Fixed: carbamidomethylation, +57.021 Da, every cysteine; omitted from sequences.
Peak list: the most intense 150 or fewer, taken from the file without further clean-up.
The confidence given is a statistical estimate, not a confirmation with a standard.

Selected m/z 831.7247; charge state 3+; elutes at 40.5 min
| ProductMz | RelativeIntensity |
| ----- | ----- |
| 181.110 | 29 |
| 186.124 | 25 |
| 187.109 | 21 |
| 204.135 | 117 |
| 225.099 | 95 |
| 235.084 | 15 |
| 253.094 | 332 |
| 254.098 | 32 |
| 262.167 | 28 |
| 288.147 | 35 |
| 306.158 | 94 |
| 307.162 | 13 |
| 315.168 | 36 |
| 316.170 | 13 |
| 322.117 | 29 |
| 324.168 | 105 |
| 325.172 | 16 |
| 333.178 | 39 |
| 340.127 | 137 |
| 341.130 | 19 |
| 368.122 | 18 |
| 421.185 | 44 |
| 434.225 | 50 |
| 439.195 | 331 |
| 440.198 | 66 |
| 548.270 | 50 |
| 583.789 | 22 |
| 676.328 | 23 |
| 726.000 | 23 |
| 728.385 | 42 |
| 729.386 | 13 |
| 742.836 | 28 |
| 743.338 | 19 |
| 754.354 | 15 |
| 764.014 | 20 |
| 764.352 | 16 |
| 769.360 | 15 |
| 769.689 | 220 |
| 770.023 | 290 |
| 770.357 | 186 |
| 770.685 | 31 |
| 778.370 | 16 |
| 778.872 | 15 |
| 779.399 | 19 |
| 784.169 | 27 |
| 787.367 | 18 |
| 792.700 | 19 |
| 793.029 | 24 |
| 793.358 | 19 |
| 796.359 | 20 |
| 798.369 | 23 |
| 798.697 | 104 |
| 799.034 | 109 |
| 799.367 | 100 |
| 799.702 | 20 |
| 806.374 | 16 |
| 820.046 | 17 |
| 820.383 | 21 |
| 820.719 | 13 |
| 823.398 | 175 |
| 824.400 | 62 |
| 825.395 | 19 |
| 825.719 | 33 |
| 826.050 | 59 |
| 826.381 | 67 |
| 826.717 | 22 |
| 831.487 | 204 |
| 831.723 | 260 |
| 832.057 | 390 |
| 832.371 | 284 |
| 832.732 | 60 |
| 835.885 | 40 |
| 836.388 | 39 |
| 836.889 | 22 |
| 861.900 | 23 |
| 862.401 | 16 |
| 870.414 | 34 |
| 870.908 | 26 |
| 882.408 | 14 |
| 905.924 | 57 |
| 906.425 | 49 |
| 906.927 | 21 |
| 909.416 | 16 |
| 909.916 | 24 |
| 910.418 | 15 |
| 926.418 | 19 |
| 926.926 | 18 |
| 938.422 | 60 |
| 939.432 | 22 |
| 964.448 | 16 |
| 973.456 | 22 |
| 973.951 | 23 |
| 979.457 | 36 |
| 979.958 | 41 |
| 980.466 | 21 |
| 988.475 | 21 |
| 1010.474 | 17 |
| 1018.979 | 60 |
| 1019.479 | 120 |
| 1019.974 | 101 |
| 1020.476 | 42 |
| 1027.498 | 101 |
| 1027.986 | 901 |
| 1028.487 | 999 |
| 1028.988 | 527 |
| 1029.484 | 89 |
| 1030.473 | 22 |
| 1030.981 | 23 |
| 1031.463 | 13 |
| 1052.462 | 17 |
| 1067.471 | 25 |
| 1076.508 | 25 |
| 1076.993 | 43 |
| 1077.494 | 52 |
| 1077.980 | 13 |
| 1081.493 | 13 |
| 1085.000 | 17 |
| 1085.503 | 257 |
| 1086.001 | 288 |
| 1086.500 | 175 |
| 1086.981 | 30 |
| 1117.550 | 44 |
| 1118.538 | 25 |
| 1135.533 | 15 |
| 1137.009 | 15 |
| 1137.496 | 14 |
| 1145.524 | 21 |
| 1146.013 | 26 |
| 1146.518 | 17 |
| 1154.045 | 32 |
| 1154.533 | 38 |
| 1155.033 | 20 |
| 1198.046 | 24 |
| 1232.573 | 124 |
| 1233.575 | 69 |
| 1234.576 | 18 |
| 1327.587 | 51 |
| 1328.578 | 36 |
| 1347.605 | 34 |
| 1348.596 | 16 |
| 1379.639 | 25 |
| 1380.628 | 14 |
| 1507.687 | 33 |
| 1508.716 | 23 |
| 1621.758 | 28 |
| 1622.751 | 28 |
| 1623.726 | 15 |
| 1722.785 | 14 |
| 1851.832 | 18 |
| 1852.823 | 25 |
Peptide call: VSHDPFAQQRPYEN[+0.9840]FQNTEGK (0.99)
Mods: deamidation on N14 | Formula: C109H157N31O37 | Calculated monoisotopic mass: 2492.1357 Da | Mass error: +6.7 ppm | Matched intensity: 80% | Bonds covered: 18 of 20 | From protein: Receptor-interacting serine/threonine-protein kinase 1 (RIPK1, Q13546) | Order not fixed by the main ion series: P11-Y12, G20-K21
Identified fragments:
m/z 186.12: y2-H2O
m/z 187.11: b2
m/z 204.14: y2
m/z 225.10: SH internal
m/z 253.09: HD internal
m/z 254.10: HD internal iso1
m/z 306.16: b3-H2O
m/z 307.16: b3-H2O iso1
m/z 315.17: y3-H2O
m/z 316.17: y3-H2O iso1
m/z 322.12: SHD-H2O internal
m/z 324.17: b3
m/z 325.17: b3 iso1
m/z 333.18: y3
m/z 340.13: SHD internal
m/z 341.13: SHD internal iso1
m/z 421.19: b4-H2O
m/z 434.23: y4
m/z 439.20: b4
m/z 440.20: b4 iso1
m/z 548.27: y5
m/z 583.79: b10 2+
m/z 676.33: y6
m/z 728.39: PFAQQR internal
m/z 729.39: PFAQQR internal iso1
m/z 754.35: b7
m/z 769.36: b13-H2O 2+
m/z 769.69: y19 3+
m/z 770.02: y19 3+ iso1
m/z 770.36: y19 3+ iso2
m/z 770.69: y19 3+ iso3
m/z 778.37: b13 2+
m/z 778.87: b13 2+ iso1
m/z 798.70: y20 3+
m/z 799.03: y20 3+ iso1
m/z 799.37: y20 3+ iso2
m/z 799.70: y20 3+ iso3
m/z 806.37: y13 2+
m/z 823.40: y7
m/z 824.40: y7 iso1
m/z 825.72: parent-H2O 3+
m/z 826.05: parent-NH3 3+
m/z 826.38: parent-NH3 3+ iso1
m/z 826.72: parent-NH3 3+ iso2
m/z 831.72: parent 3+
m/z 832.06: parent 3+ iso1
m/z 835.89: b14 2+
m/z 836.39: b14 2+ iso1
m/z 836.89: b14 2+ iso2
m/z 861.90: y14-NH3 2+
m/z 862.40: y14-NH3 2+ iso1
m/z 870.41: y14 2+
m/z 870.91: y14 2+ iso1
m/z 882.41: b8
m/z 905.92: y15 2+
m/z 906.43: y15 2+ iso1
m/z 906.93: y15 2+ iso2
m/z 909.42: b15 2+
m/z 909.92: b15 2+ iso1
m/z 910.42: b15 2+ iso2
m/z 938.42: y8
m/z 939.43: y8 iso1
m/z 964.45: b16-H2O 2+
m/z 973.46: b16 2+
m/z 973.95: b16 2+ iso1
m/z 979.46: y16 2+
m/z 979.96: y16 2+ iso1
m/z 980.47: y16 2+ iso2
m/z 1010.47: b9
m/z 1018.98: y17-H2O 2+
m/z 1019.48: y17-NH3 2+
m/z 1019.97: y17-NH3 2+ iso1
m/z 1020.48: y17-NH3 2+ iso2
m/z 1027.99: y17 2+
m/z 1028.49: y17 2+ iso1
m/z 1028.99: y17 2+ iso2
m/z 1029.48: y17 2+ iso3
m/z 1030.47: b17 2+
m/z 1030.98: b17 2+ iso1
m/z 1067.47: y9
m/z 1076.99: y18-NH3 2+
m/z 1077.49: y18-NH3 2+ iso1
m/z 1085.50: y18 2+
m/z 1086.00: y18 2+ iso1
m/z 1086.50: y18 2+ iso2
m/z 1137.01: b19-NH3 2+
m/z 1145.52: b19 2+
m/z 1327.59: y11
m/z 1722.79: y14-NH3

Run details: Species of origin: Homo sapiens. Sample conditions: strain: HEK293T; material: cells; genotype: overexpression of Flag-tagged human RIPK1; treatment: anti-Flag pull-down of Flag-RIPK1; extract: anti-Flag immunoprecipitate, in-gel tryptic digest. Cleaved with trypsin. Acquisition: HCD on Orbitrap Fusion.